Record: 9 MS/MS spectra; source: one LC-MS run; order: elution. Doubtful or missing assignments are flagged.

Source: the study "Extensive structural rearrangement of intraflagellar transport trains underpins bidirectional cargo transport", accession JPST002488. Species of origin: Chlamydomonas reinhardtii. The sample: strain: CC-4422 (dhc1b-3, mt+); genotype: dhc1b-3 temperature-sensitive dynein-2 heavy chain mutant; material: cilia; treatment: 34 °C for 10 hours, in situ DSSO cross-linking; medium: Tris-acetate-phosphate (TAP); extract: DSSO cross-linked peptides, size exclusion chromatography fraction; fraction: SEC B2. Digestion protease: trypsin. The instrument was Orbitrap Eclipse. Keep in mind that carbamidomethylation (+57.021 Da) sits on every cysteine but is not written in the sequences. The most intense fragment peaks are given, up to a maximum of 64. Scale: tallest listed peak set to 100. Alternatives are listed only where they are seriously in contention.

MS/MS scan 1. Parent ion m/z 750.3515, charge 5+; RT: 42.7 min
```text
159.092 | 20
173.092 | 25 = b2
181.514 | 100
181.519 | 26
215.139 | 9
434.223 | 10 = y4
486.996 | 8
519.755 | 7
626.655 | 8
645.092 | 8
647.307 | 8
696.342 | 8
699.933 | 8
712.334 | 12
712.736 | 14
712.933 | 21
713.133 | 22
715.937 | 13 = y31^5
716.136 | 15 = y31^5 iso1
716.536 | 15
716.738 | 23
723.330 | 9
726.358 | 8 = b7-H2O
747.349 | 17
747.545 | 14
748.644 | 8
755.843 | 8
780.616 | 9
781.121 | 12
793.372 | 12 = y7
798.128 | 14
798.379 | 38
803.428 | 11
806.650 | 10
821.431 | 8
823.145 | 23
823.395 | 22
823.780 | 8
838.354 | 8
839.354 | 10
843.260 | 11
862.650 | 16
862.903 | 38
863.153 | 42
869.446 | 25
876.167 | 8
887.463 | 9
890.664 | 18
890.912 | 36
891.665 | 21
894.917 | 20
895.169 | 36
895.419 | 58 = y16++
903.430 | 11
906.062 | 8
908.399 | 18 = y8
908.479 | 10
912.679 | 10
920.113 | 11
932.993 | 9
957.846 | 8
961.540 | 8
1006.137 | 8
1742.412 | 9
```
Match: TAQCVALCHCDLTLLMAHDLVAAM(ox)KDFPDSAEK
Assignment confidence: 55%
Measured neutral mass: 3746.721 Da

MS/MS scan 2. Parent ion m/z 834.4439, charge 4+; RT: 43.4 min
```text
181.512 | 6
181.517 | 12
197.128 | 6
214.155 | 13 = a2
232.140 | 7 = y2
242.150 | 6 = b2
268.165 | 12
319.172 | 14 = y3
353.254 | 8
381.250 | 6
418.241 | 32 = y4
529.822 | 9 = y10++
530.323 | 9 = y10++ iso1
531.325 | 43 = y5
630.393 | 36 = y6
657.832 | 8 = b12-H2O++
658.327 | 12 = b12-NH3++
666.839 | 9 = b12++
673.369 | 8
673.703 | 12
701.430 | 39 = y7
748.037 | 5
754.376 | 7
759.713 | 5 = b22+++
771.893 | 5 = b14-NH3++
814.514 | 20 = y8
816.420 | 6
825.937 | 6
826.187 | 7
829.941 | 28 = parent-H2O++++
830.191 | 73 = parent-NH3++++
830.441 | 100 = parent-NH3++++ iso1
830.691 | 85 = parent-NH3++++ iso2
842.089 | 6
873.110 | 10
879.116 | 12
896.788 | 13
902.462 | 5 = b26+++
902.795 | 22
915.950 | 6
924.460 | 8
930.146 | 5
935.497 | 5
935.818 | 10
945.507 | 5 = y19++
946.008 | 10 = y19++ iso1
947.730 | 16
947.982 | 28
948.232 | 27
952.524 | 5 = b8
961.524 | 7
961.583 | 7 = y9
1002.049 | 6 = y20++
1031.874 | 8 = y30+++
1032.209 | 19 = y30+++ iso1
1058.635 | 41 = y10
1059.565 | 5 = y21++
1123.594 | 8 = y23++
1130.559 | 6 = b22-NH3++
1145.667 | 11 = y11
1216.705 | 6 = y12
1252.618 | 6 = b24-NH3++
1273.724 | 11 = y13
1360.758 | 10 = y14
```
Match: QIAHFLLEHGADINATDKSGASPFLAVLVSGR
Assignment confidence: 99%
Formula: C149H236N42O45
Calculated monoisotopic mass: 3333.7470 Da
Cleavages seen: 19 of 31
Taxon: Chlamydomonas reinhardtii
Measured neutral mass: 3333.746 Da
Order not fixed by the main ion series: Q1-I2, A3-E8, G10-A11, N14-K18, G31-R32

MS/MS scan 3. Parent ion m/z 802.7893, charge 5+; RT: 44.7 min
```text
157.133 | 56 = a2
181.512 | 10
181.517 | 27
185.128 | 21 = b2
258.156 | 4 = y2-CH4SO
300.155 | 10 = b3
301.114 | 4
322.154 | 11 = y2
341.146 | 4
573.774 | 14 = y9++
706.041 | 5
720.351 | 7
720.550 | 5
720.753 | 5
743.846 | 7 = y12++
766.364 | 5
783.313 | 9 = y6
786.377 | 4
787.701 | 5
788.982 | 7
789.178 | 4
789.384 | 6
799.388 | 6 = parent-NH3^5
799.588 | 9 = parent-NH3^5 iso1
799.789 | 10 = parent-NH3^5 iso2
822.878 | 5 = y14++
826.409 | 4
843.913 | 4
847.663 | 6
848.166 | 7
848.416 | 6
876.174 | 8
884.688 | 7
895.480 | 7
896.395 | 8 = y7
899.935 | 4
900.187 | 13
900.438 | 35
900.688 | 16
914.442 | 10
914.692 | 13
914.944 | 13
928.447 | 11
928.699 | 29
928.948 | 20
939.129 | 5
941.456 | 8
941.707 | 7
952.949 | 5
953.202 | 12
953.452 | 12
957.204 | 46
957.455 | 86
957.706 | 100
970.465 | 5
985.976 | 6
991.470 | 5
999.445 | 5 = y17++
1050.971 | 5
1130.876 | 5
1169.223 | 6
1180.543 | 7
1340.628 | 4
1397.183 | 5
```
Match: ALDGGPNSLTLHQAYIFLTSEHSAPQDLHLSMQDM(ox)R
Assignment confidence: 80%
Not ruled out: ALDGGPNSLTLHQAYIFLTSEHSAPQDLHLSM(ox)QDMR [5%]
Taxon: Chlamydomonas reinhardtii
Measured neutral mass: 4008.910 Da

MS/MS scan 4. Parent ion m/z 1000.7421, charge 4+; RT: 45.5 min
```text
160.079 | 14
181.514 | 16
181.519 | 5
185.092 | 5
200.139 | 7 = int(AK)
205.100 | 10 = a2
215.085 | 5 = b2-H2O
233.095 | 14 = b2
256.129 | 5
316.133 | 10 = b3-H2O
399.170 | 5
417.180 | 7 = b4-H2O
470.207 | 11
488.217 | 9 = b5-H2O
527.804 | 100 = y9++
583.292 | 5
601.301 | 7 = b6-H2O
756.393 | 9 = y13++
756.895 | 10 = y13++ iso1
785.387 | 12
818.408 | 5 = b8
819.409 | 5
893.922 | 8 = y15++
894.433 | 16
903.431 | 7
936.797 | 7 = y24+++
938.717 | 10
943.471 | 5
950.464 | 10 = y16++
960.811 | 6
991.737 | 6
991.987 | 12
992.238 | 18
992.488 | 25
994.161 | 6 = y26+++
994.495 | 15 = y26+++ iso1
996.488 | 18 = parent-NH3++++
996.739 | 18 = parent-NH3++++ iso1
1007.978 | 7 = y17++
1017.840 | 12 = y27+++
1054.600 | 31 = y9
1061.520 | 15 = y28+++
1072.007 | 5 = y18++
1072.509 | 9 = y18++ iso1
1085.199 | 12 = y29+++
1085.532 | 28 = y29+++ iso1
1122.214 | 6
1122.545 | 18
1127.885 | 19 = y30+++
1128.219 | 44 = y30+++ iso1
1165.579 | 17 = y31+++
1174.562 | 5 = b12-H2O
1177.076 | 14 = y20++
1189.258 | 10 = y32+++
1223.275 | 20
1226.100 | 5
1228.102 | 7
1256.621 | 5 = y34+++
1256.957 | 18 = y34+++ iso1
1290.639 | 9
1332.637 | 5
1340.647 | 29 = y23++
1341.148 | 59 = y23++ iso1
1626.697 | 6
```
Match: MTTTALQAMATAKPETPIQDICDNLDDPRDVEIVAR
Assignment confidence: 90%
Formula: C167H279N47O60S3
Calculated monoisotopic mass: 3998.9388 Da
Cleavages seen: 17 of 35
Taxon: Chlamydomonas reinhardtii
Measured neutral mass: 3998.939 Da
Order not fixed by the main ion series: M1-T2, T11-A12, P14-T16, P17-I18, C22-D23, N24-D27, P28-R36

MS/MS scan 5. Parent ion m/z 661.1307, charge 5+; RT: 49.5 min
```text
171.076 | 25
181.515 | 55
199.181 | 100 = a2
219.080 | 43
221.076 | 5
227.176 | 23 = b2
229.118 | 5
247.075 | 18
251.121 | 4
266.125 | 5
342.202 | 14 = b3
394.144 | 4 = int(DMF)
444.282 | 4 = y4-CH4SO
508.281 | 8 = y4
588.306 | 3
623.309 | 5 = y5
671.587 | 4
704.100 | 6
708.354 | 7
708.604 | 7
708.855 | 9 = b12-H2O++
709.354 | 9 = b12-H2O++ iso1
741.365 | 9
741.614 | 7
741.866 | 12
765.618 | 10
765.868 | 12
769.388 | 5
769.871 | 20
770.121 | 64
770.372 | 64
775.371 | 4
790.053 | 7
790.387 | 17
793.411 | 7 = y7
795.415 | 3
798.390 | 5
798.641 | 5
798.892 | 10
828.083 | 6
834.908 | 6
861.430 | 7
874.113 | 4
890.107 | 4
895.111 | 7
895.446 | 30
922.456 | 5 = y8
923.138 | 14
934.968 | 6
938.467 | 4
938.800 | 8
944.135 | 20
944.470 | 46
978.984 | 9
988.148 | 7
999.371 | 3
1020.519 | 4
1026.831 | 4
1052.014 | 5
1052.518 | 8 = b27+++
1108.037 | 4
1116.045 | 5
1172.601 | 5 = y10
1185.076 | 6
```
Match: LIDMFTTIHQFSSLEQHTHIEGLDTM(ox)LK
Assignment confidence: 90%
Formula: C146H229N37O46S2
Calculated monoisotopic mass: 3300.6159 Da
Cleavages seen: 8 of 27
Taxon: Chlamydomonas reinhardtii
Measured neutral mass: 3300.617 Da
Order not fixed by the main ion series: M4-T18, H19-I20, G22-L23, T25-L27

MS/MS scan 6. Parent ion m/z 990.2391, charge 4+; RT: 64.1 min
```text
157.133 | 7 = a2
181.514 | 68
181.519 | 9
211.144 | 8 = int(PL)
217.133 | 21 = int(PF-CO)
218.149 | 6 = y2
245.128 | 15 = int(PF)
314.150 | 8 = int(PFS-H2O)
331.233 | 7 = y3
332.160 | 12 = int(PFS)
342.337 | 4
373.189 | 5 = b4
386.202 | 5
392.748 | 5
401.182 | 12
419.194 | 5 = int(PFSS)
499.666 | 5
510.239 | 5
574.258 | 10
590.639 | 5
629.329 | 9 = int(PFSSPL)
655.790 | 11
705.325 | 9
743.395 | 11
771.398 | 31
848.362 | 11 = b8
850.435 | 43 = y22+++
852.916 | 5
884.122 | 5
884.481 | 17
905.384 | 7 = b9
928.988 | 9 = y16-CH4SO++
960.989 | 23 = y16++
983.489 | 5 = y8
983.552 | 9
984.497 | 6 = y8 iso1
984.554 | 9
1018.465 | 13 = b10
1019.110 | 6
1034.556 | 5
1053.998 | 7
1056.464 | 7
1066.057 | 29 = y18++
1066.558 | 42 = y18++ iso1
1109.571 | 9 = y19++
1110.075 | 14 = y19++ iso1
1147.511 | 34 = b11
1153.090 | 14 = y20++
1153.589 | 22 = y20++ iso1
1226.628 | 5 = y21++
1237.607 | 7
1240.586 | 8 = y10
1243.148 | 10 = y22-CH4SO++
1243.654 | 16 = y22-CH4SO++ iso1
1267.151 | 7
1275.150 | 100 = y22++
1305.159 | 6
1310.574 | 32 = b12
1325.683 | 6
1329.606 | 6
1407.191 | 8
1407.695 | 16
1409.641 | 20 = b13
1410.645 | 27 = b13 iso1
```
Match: ALGMESCVGIEYVPFSSPLPLENKVEQYM(ox)NDIIAK
Assignment confidence: 90%
Formula: C176H277N41O56S3
Calculated monoisotopic mass: 3956.9250 Da
Cleavages seen: 16 of 34
Taxon: Chlamydomonas reinhardtii
Measured neutral mass: 3956.927 Da
Order not fixed by the main ion series: A1-M4, E5-V8, P18-L19, P20-V25, E26-Q27, Y28-I32, A34-K35

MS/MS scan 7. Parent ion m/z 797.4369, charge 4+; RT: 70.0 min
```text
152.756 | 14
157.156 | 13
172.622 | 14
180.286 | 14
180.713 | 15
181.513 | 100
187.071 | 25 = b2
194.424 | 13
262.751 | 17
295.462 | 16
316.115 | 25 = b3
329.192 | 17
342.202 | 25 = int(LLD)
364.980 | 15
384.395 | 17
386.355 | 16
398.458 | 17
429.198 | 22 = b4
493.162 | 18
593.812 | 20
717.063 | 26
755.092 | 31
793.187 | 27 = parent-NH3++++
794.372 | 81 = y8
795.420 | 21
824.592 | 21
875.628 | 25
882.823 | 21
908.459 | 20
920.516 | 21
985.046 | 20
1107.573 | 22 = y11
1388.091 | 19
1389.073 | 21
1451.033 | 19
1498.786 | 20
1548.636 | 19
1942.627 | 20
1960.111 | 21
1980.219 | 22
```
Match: ADELLDLVWKPIHSVHLISLIGM(ox)DLGGTK
Assignment confidence: 60%
Measured neutral mass: 3185.718 Da

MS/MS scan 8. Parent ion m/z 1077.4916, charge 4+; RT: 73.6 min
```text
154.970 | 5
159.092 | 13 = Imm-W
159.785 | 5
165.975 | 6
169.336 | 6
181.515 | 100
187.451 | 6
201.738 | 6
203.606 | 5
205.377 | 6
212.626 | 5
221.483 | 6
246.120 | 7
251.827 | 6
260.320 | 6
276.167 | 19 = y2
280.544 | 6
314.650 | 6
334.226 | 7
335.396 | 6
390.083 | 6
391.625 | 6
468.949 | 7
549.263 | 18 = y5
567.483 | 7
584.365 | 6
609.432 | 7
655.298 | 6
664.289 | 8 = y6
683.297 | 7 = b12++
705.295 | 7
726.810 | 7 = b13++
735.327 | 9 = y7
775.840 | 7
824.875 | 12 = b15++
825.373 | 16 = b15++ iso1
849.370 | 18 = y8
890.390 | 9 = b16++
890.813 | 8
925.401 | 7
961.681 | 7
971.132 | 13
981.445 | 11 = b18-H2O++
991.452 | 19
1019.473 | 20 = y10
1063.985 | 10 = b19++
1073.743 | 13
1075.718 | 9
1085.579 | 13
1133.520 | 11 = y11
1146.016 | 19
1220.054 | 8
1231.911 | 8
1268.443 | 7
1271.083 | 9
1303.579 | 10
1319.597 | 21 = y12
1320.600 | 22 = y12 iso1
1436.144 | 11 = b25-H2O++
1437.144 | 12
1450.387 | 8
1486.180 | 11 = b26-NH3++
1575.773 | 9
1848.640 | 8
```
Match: LNEIM(ox)NGHHSTDSPVMSLFYFTTYSVWNGLNADGTDTR
Assignment confidence: 90%
Formula: C188H276N50O63S2
Calculated monoisotopic mass: 4305.9372 Da
Cleavages seen: 13 of 37
Taxon: Chlamydomonas reinhardtii
Measured neutral mass: 4305.937 Da
Order not fixed by the main ion series: L1-D12, P14-V15, S17-F19, Y20-V26, G29-L30, G34-D36, T37-R38

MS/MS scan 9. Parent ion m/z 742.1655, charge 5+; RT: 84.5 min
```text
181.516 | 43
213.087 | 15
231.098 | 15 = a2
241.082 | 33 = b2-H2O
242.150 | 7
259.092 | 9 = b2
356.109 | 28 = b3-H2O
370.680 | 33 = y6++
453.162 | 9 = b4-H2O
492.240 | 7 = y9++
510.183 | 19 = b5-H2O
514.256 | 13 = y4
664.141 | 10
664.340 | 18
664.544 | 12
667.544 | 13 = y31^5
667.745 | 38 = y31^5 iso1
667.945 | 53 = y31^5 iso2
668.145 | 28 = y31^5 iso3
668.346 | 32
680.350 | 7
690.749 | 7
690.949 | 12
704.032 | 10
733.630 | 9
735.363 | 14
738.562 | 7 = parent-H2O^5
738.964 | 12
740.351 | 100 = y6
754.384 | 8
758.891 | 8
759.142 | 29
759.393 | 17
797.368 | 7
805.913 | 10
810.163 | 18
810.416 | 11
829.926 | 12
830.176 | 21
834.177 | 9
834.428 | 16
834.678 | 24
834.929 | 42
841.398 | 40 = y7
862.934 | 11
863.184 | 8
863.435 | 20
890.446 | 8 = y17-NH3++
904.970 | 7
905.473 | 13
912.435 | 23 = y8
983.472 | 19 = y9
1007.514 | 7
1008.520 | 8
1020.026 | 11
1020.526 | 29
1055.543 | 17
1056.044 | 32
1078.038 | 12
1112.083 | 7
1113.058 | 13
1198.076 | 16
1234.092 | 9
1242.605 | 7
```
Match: EEDPGFTLLHYVAMLGHTTLADAIQAATPEAMHR
Assignment confidence: 60%
Measured neutral mass: 3705.791 Da